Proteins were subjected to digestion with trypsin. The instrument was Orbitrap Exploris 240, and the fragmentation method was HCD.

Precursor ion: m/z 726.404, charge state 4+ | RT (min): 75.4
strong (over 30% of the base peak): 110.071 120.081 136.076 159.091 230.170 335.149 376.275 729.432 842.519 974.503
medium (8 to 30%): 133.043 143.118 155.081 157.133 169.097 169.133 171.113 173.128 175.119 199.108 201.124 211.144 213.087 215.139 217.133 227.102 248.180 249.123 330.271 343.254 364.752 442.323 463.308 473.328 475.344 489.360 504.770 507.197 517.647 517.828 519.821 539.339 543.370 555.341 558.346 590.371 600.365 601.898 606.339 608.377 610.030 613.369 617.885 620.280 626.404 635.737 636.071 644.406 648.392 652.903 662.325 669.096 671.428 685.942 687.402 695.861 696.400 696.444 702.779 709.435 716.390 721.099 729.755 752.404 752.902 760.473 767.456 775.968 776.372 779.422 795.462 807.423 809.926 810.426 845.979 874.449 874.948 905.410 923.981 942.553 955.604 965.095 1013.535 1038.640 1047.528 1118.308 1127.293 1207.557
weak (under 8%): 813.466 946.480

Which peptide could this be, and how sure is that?
1. (tmt)-LVTADIITVENK(tmt)ELEGVLGDC(cam)R	99%

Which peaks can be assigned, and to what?
m/z 133.04: Imm-C(cam)
m/z 175.12: y1+
m/z 230.17: cleaved tag
m/z 335.15: y2+
m/z 343.25: b1+
m/z 442.32: b2+
m/z 507.20: y4+
m/z 543.37: b3+
m/z 620.28: y5+
m/z 729.43: b5+
m/z 752.90: y11++
m/z 776.37: y7+
m/z 809.93: y12++
m/z 810.43: y12++ isotope
m/z 842.52: b6+
m/z 874.45: y13++
m/z 874.95: y13++ isotope
m/z 905.41: y8+
m/z 923.98: y14++
m/z 955.60: b7+
m/z 974.50: y15++
m/z 1038.64: b8-H2O+

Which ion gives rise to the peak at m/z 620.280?
That peak, m/z 620.280, is y5+: the last 5 residues (LGDCR), charge 1+.

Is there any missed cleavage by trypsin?
1 missed: after K12.

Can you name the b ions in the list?
b1, b2, b3, b5, b6 and b7.